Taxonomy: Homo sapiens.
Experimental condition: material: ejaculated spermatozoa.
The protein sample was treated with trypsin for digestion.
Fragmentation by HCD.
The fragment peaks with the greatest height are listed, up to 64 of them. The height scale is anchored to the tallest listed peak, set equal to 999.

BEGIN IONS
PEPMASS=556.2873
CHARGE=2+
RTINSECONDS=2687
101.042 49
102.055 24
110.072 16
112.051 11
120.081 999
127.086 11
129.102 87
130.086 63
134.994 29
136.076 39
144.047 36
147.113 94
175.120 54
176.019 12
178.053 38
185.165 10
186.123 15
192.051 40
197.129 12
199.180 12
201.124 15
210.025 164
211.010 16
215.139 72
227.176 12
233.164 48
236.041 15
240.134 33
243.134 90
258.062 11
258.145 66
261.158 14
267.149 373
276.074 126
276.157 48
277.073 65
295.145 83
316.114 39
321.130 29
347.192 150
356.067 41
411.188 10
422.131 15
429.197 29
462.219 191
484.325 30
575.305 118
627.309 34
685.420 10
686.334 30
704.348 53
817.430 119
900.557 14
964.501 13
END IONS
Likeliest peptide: FFLELN[Deamidated]AEK
Confidence in the match: secure, 99%
Modifications: deamidation on N6 | Precursor mass error: +0.3 ppm | Share of listed intensity explained: 73% | Source protein: Nuclear pore membrane glycoprotein 210-like (NUP210L, Q5VU65) | Residues: 689-697 | Measured neutral mass: 1110.560 Da
Fragment ions:
mz,ion
102.055,immonium E
120.081,immonium F
129.102,y1-H2O
130.086,y1-NH3
147.113,y1
215.139,internal LE-CO
233.164,internal FL-CO
243.134,internal LE
258.145,y2-H2O
261.158,internal FL
267.149,a2
276.157,y2
295.145,b2
316.114,internal N[Deamidated]AE
347.192,y3
429.197,internal ELN[Deamidated]A
462.219,y4
575.305,y5
686.334,y6-H2O
704.348,y6
817.430,y7
964.501,y8